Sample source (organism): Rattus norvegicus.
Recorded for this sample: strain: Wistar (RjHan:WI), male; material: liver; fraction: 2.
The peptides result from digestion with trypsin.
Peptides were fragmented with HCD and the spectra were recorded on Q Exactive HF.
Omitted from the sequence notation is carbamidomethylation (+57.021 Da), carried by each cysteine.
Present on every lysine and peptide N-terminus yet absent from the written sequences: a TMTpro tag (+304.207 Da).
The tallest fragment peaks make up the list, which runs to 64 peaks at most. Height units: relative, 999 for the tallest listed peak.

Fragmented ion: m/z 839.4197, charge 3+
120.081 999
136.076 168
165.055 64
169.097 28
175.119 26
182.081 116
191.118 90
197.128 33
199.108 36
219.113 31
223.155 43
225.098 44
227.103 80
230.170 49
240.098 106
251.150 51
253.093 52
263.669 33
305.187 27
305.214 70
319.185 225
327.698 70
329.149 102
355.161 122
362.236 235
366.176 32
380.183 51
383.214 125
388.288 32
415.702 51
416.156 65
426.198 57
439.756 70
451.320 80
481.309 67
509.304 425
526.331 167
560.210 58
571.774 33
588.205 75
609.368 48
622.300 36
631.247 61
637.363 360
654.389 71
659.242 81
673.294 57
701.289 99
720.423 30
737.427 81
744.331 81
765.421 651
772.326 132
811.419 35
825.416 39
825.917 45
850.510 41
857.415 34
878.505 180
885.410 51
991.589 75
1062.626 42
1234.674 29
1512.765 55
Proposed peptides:
#1 GFQQILAGDYDHLPEQAFY (99%)
PTMs: only the fixed ones
Molecular formula: C111[13C]7H167N25[15N]2O34
Calculated monoisotopic mass: 2515.2344 Da
Error: +1.1 ppm
Cleavages seen: 12 of 18
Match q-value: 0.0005
Measured neutral mass: 2515.237 Da
Termini: one end was not made by the enzyme
Annotated peaks:
* 182.08 = y1
* 329.15 = y2
* 362.24 = b1
* 509.30 = b2
* 637.36 = b3
* 765.42 = b4
* 878.51 = b5
* 991.59 = b6
* 1062.63 = b7
* 1234.67 = b9
* 1512.77 = b11
* 825.42 = b12++
* 481.31 = a2
* 609.37 = a3
* 737.43 = a4
* 850.51 = a5
* 191.12 = int(AF-CO)
* 199.11 = int(PE-CO)
* 219.11 = int(AF)
* 223.16 = int(HL-CO)
* 225.10 = int(DH-CO)
* 227.10 = int(PE)
* 251.15 = int(HL)
* 253.09 = int(DH)
* 355.16 = int(PEQ)
* 366.18 = int(DHL)
* 416.16 = int(YDH)
* 426.20 = int(PEQA)
* 120.08 = F immonium
* 136.08 = Y immonium
* 305.21 = tag ion
* 825.92 = b12++ 13C